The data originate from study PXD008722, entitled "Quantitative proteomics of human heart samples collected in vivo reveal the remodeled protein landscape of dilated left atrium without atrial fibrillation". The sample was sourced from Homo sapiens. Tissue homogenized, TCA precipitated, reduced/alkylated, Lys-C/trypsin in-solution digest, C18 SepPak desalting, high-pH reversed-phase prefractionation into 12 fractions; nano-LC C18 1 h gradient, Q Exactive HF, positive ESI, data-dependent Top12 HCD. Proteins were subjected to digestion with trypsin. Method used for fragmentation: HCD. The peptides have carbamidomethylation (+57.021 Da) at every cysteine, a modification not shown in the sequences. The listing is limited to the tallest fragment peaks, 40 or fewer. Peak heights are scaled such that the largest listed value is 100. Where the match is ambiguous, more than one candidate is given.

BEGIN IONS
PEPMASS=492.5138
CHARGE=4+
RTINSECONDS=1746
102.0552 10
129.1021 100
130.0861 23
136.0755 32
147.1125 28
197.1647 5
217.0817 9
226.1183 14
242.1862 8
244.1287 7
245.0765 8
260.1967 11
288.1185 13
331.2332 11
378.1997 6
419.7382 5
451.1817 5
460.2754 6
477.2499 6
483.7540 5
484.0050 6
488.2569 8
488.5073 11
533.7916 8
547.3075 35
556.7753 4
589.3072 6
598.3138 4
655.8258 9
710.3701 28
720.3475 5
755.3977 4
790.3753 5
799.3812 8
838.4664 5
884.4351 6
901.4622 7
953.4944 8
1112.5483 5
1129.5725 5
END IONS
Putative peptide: KQ(deam)WLKESISDVGFGMLK 45%; else TKEQKGPLSGAASWEHIK 15%; else something unlisted 40%
More than one peptide fits the precursor and some of the fragments.
Precursor neutral mass: 1966.026 Da
Explained peaks (top candidate): 147.11 is y1, 260.20 is y2, 953.49 is y9, 477.25 is y9^2, 533.79 is y10^2, 901.46 is b7, 129.10 is y1-H2O, 130.09 is y1-NH3, 242.19 is y2-H2O, 884.44 is b7-NH3, 488.26 is p-NH3^4, 102.06 is imm. E, 488.51 is p-NH3^4+i